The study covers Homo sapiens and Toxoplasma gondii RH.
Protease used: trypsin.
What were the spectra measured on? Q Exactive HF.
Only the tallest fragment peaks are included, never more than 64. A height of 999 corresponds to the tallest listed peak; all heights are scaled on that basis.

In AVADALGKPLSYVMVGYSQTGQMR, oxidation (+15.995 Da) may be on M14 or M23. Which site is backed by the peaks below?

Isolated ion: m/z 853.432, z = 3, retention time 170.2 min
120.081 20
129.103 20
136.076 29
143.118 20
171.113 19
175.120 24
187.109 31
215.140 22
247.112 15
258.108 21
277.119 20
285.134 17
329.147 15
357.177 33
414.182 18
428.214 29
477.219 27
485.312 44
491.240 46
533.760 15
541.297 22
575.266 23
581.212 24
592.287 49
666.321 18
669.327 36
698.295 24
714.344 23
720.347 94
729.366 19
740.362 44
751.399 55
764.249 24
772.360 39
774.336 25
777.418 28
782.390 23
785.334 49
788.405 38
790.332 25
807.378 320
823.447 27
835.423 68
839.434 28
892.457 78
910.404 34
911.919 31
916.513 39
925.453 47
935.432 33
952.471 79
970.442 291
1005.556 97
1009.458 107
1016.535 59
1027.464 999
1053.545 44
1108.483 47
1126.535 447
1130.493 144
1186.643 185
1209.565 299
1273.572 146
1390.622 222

Modification at M14 explains y7 at 807.378, y9 at 1027.464 and y10 at 1126.535; modification at M23 does not. It is on M14, making the peptide AVADALGKPLSYVM[Oxidation]VGYSQTGQMR.

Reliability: firm, 99%
Fragment ions:
  136.076 immonium Y
  143.118 a2
  171.113 b2
  175.120 y1
  247.112 VM[Oxidation] internal
  258.108 ADA internal
  357.177 b4
  428.214 b5
  491.240 y4
  541.297 b6
  575.266 y5-NH3
  592.287 y5
  720.347 y6
  807.378 y7
  970.442 y8
  1009.458 y9-H2O
  1027.464 y9
  1126.535 y10
  1186.643 b12
  1209.565 y11-CH4SO
  1273.572 y11